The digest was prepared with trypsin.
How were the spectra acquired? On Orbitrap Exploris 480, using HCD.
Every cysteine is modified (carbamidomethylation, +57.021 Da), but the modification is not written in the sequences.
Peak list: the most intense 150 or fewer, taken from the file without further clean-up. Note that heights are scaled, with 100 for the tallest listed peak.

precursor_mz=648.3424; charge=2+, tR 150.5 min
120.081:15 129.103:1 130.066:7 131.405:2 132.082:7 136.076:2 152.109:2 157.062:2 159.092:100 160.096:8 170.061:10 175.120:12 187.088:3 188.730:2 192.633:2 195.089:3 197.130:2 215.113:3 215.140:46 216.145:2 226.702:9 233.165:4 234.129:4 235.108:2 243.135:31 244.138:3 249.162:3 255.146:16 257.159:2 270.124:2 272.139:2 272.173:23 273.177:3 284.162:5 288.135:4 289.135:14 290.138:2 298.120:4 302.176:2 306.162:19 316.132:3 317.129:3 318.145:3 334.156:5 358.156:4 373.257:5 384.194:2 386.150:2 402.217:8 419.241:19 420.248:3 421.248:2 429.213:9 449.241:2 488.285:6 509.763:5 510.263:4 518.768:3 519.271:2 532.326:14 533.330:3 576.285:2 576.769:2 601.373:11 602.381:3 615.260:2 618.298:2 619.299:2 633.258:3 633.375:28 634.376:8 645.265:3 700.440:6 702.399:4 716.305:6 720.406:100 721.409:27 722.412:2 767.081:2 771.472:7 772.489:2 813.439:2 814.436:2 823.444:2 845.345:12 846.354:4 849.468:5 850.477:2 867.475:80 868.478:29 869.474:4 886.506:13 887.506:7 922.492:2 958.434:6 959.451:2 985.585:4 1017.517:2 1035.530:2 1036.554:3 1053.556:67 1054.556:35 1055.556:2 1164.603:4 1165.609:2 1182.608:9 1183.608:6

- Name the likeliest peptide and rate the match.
  LEWFSTLFPR
Match probability: 99%
Other candidates: n/a

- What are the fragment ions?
  * 159.092 = imm. W
* 720.406 = y6
* 867.475 = y7
* 1053.556 = y8
* 215.140 = a2
* 1054.556 = y8+i
* 243.135 = b2
* 868.478 = y7+i
* 633.375 = y5
* 721.409 = y6+i
* 272.173 = y2
* 419.241 = y3
* 306.162 = int. WF-CO
* 255.146 = y2-NH3
* 120.081 = imm. F
* 532.326 = y4
* 175.120 = y1
* 1182.608 = y9
* 429.213 = b3
* 160.096 = imm. W+i
* 634.376 = y5+i
* 402.217 = y3-NH3
* 1183.608 = y9+i
* 849.468 = y7-H2O
* 334.156 = int. WF
* 298.120 = int. EW-H2O
* 869.474 = y7+2i
* 702.399 = y6-H2O
* 288.135 = int. EW-CO
* 244.138 = b2+i
* 420.248 = y3+i
* 533.330 = y4+i
* 316.132 = int. EW
* 518.768 = y8-NH3^2
* 273.177 = y2+i
* 850.477 = y7-H2O+i
* 1055.556 = y8+2i
* 216.145 = a2+i
* 722.412 = y6+2i
* 449.241 = int. FSTL
* 519.271 = y8-NH3^2+i
* 576.285 = b4
* 235.108 = int. FS